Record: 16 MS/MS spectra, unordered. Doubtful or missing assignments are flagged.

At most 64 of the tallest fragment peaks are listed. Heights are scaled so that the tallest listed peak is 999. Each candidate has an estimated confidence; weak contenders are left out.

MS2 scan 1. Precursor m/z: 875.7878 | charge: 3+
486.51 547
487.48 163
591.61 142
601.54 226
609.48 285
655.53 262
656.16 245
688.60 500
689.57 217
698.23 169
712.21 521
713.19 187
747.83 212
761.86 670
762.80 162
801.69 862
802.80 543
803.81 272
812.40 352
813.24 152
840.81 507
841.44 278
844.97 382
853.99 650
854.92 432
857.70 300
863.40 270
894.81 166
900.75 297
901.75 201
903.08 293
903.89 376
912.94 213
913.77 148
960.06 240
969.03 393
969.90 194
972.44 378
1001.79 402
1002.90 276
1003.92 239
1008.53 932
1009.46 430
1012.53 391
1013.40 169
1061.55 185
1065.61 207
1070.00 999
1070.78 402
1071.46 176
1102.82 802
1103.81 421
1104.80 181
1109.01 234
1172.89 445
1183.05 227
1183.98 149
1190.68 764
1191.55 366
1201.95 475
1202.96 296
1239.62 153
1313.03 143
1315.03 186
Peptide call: none found

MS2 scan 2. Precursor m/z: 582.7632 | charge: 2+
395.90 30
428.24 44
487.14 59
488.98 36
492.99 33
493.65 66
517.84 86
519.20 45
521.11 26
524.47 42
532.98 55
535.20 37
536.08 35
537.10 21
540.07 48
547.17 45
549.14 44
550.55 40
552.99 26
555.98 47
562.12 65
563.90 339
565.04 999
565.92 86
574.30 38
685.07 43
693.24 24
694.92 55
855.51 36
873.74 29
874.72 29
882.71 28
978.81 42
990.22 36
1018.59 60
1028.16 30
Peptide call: no reliable match

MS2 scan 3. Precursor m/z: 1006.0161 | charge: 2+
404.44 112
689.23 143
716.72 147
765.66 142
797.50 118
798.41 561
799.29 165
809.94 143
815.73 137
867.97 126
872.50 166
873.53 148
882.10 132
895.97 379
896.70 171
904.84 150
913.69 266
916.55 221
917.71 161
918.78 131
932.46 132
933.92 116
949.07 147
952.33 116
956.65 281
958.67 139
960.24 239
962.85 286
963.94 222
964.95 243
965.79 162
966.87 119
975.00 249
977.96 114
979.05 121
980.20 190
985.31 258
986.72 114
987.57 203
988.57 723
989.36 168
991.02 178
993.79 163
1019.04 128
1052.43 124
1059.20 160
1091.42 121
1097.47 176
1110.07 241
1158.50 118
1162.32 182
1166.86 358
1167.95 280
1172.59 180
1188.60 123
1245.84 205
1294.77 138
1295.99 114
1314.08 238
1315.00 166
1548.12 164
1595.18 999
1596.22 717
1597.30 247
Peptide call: no peptide assigned

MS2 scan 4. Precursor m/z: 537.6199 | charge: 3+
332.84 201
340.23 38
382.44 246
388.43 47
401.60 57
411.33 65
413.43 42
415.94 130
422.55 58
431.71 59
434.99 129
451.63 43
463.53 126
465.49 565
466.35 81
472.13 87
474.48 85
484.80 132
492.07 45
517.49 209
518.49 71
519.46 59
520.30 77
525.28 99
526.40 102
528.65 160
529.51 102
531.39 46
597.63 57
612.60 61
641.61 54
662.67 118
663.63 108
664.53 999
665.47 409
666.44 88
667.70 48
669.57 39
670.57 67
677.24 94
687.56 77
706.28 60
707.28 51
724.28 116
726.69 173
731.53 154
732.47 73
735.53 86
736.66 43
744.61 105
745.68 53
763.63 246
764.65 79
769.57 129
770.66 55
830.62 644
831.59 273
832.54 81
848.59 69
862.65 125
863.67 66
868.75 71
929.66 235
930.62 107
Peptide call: EAGKTFDVVFEQLK 90%
Molecular formula: C74H115N17O23
Mass error: +1.7 ppm
Backbone bonds with an ion: 5 of 13
Fragment ions: 332.84 -> y5^2 | 382.44 -> y6^2 | 388.43 -> y3 | 415.94 -> b8-H2O^2 | 474.48 -> b9^2 | 517.49 -> y4 | 518.49 -> y4 13C | 612.60 -> b11^2 | 664.53 -> y5 | 665.47 -> y5 13C | 763.63 -> y6 | 764.65 -> y6 13C | 830.62 -> b8-H2O | 831.59 -> b8-H2O 13C | 848.59 -> b8 | 862.65 -> y7 | 863.67 -> y7 13C | 929.66 -> b9-H2O | 930.62 -> b9-H2O 13C

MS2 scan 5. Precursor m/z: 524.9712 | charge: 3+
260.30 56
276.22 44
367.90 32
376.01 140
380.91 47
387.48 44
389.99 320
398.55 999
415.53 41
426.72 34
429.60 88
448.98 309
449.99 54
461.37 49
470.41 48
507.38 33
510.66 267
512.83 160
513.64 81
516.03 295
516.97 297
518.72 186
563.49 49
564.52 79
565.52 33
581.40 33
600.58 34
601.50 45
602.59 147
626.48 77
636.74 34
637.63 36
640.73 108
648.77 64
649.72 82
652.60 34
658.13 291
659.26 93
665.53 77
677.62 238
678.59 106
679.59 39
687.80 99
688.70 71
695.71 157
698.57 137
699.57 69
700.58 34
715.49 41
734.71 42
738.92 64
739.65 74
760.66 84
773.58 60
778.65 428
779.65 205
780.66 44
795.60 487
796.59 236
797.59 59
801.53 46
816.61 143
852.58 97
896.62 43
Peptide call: THIVLITPPPIDEK 80%
Fragment ions: 276.22 -> y2 | 389.99 -> b7^2 | 398.55 -> y7^2 | 429.60 -> b8-H2O^2 | 448.98 -> y8^2 | 564.52 -> b5 | 565.52 -> b5 13C | 601.50 -> y5 | 602.59 -> y11-H2O^2 | 640.73 -> b12-H2O^2 | 649.72 -> b12^2 | 677.62 -> b6 | 678.59 -> b6 13C | 698.57 -> y6 | 699.57 -> y6 13C | 760.66 -> b7-H2O | 778.65 -> b7 | 779.65 -> b7 13C | 795.60 -> y7 | 796.59 -> y7 13C | 896.62 -> y8

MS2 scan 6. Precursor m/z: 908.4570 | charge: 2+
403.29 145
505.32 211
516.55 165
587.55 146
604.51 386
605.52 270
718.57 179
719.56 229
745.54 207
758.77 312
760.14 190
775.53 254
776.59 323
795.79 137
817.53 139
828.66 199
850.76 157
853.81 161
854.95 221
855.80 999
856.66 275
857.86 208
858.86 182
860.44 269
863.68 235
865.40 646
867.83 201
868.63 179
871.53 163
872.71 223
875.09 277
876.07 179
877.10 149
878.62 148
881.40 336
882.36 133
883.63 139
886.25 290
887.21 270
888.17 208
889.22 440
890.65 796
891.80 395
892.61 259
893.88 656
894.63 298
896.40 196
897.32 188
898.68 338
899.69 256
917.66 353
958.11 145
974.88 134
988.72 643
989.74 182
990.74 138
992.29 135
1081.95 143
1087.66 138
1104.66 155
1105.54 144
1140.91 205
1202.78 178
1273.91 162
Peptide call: unidentified

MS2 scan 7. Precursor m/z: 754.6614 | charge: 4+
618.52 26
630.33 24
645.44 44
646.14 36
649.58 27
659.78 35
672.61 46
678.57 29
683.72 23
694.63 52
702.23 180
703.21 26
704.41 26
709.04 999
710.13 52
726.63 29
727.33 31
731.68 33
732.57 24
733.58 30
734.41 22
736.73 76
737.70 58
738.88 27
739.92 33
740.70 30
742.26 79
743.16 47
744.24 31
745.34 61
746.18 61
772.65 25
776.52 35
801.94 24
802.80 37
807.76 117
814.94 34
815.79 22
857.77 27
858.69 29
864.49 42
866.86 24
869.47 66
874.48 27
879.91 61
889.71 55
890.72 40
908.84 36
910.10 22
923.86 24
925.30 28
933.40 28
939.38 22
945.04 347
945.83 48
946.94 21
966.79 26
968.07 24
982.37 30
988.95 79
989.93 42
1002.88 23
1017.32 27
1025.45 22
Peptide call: no peptide assigned

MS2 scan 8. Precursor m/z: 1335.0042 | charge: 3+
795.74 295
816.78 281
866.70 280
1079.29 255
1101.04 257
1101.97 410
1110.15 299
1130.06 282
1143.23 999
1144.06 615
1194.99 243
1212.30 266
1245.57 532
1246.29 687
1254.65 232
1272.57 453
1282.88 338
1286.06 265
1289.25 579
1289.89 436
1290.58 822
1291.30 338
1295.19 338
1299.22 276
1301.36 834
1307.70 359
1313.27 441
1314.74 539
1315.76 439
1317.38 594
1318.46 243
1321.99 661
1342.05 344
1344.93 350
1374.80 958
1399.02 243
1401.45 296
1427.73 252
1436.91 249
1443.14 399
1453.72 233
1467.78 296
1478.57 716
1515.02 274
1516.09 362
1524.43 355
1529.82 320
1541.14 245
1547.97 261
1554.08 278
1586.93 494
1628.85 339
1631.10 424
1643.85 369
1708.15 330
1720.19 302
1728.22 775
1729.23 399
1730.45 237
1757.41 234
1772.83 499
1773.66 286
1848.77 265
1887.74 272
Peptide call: no reliable match

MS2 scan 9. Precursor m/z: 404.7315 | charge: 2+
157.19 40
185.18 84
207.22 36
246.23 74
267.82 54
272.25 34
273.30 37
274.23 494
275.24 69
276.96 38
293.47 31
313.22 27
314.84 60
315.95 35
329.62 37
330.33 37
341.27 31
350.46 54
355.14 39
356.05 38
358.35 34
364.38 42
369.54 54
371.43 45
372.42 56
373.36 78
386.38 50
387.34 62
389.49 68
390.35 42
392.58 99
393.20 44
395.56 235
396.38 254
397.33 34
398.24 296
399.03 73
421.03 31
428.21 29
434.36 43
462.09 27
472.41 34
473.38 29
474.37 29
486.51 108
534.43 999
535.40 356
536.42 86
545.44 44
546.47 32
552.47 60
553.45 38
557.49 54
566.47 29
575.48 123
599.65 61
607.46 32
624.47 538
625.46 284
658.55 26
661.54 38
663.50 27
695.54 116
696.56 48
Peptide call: none found

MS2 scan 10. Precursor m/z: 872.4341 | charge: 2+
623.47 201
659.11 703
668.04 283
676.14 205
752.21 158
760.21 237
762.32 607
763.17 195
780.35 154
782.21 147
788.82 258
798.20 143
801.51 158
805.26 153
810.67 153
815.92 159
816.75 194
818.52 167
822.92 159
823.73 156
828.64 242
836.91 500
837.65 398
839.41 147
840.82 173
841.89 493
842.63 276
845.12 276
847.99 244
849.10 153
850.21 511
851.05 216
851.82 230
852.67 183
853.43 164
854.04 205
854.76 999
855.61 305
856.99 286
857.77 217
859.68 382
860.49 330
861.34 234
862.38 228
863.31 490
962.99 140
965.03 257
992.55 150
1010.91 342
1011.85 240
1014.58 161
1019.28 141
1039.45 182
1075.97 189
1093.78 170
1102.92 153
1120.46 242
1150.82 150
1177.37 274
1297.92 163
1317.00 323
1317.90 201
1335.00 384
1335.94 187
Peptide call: APGPSPSGDILEYSTPR 50%
Fragment ions: 623.47 -> y5 | 668.04 -> y12^2 | 752.21 -> y6 | 836.91 -> y16^2 | 863.31 -> precursor-H2O^2 | 992.55 -> b11 | 1335.00 -> y12 | 1335.94 -> y12 13C

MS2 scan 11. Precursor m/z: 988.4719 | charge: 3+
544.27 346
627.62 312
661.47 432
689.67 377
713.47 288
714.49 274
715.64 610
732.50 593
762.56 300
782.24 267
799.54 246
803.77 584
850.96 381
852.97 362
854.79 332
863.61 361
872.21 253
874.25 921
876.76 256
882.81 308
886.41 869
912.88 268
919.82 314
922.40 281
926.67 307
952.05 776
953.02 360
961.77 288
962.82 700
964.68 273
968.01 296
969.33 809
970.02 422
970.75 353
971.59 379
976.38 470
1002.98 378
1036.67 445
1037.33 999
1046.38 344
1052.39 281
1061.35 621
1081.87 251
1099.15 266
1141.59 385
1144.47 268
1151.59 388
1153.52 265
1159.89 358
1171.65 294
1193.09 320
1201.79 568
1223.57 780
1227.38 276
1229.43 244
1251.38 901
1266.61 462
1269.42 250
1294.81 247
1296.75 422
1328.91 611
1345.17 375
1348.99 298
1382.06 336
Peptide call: M(ox)ESVPESYFGNAVIYSLVSAAAEELDR 65%
Fragment ions: 661.47 -> y5 | 732.50 -> y6 | 961.77 -> y9 | 1251.38 -> y23^2

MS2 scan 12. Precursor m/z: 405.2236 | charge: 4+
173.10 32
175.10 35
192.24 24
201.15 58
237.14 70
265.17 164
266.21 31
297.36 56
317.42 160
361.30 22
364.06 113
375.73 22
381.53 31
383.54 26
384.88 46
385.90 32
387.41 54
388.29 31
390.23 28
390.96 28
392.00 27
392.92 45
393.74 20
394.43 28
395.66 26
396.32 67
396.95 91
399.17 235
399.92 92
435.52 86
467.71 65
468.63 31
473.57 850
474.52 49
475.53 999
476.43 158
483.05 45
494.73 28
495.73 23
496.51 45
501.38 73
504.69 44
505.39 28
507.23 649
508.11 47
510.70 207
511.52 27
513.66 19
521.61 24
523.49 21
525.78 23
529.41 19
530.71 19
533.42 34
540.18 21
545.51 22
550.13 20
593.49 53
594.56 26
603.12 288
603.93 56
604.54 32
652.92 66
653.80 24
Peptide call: VTNVDTGKPLPPHSR 85%
Molecular formula: C70H116N22O22
Mass error: +1.1 ppm
Backbone bonds with an ion: 7 of 14
Fragment ions: 175.10 -> y1 | 201.15 -> b2 | 265.17 -> b5^2 | 364.06 -> y10^3 | 399.17 -> y3 | 435.52 -> y12^3 | 473.57 -> y13^3 | 507.23 -> y14^3 | 529.41 -> b5 | 603.12 -> y11^2

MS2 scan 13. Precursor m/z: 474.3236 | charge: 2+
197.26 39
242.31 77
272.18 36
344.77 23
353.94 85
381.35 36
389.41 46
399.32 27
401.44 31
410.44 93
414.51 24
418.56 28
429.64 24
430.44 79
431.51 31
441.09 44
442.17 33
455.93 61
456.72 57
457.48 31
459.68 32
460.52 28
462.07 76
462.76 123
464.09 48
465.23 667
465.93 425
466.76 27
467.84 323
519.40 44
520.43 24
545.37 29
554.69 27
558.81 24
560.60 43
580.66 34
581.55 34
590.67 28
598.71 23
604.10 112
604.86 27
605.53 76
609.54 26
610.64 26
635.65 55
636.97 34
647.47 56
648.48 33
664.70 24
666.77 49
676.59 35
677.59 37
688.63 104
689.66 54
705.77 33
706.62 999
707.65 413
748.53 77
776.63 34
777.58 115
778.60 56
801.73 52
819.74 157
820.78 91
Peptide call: KIPVLIHK 25%
Fragment ions: 242.31 -> b2 | 353.94 -> y6^2 | 410.44 -> y7^2 or a4 | 465.23 -> precursor-H2O^2 | 609.54 -> y5 | 664.70 -> b6 | 688.63 -> y6-H2O | 706.62 -> y6 | 707.65 -> y6 13C | 819.74 -> y7 | 820.78 -> y7 13C

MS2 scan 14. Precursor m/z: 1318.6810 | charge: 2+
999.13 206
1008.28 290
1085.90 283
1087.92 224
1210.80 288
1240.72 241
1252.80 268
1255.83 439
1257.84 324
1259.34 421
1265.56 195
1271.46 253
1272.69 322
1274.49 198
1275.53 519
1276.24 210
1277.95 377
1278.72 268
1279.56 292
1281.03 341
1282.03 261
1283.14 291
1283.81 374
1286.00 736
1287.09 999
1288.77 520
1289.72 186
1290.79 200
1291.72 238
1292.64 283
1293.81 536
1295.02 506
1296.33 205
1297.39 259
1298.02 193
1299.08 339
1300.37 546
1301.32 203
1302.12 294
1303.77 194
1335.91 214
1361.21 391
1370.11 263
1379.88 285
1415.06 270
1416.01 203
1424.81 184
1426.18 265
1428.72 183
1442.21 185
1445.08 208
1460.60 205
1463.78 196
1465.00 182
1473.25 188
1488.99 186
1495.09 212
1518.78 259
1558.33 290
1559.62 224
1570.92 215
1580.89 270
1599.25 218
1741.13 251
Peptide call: no peptide assigned

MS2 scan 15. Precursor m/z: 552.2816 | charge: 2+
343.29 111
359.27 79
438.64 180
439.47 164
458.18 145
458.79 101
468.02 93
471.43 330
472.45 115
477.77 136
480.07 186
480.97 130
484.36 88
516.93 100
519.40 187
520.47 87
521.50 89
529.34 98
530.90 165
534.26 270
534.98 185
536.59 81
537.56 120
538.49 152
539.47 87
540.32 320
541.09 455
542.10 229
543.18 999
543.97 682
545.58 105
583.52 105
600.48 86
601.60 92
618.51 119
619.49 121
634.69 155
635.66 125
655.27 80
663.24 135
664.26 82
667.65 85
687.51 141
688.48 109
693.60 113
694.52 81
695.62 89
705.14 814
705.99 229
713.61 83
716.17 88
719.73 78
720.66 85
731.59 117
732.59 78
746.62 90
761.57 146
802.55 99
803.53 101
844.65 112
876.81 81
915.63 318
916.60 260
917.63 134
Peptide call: unknown

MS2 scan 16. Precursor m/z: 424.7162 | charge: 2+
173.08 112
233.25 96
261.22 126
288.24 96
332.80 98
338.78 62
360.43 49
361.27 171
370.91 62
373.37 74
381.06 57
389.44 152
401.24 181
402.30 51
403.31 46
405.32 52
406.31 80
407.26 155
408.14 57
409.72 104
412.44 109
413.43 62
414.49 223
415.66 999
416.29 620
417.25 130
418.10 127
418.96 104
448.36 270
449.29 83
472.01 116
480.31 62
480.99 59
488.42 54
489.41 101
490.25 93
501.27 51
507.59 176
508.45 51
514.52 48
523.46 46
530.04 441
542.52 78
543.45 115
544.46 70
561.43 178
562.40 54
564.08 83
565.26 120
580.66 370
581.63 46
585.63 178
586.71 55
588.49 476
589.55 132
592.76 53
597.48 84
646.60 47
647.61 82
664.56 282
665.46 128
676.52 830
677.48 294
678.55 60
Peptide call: ATDLSWR 65%
Fragment ions: 173.08 -> b2 | 288.24 -> b3 | 338.78 -> y5^2 | 361.27 -> y2 | 389.44 -> y6^2 | 401.24 -> b4 | 402.30 -> b4 13C | 415.66 -> precursor-H2O^2 | 448.36 -> y3 | 449.29 -> y3 13C | 488.42 -> b5 | 561.43 -> y4 | 562.40 -> y4 13C | 676.52 -> y5 | 677.48 -> y5 13C

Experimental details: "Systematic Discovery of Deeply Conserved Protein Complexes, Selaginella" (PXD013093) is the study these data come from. This sample is of Selaginella moellendorffii origin. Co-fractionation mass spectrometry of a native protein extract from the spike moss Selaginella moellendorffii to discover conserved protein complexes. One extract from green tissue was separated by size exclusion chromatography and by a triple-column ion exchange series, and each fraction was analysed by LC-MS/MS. The peptides come from proteins digested with trypsin. Instrument: Orbitrap Fusion Lumos. MS2 resolution: low (0.5 m/z tolerance).